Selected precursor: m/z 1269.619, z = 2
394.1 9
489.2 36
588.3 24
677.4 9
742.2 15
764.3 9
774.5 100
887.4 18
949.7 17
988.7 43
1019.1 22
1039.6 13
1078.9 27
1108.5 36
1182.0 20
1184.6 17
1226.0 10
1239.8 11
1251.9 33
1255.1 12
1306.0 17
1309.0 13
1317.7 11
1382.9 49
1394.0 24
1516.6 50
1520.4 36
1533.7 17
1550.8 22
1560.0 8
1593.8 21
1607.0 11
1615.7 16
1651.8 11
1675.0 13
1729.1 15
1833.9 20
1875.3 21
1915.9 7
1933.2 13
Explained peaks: y4 (489.2), y5 +V (588.3), y7 +SV (774.5), y8 +I (887.4), y9 +T (988.7), y12 +TEV (1317.7), y14 +NQ (1560.0), y15 +D (1675.0), y17 +AE (1875.3), b14 (1550.8), b15 +T (1651.8), b14-NH3 (1533.7), b17-H2O (1833.9), b18-H2O (1933.2)
Sequences that fit: {"SQIFSTAEDNQTEVTISVVQGER": "90%"}
Formula: C106H172N30O42 | Theoretical neutral mass: 2537.2245 Da | Share of listed intensity explained: 41% | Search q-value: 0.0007

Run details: The study's record names Mesomycoplasma hyopneumoniae J and Mesomycoplasma hyopneumoniae 7448. Sample conditions: strain: 7448; treatment: control (no stress). Proteins were cut into peptides with trypsin. Mass spectrometer: LTQ Orbitrap Elite. Fragmentation method: CID. Fragment tolerance: 0.5 m/z.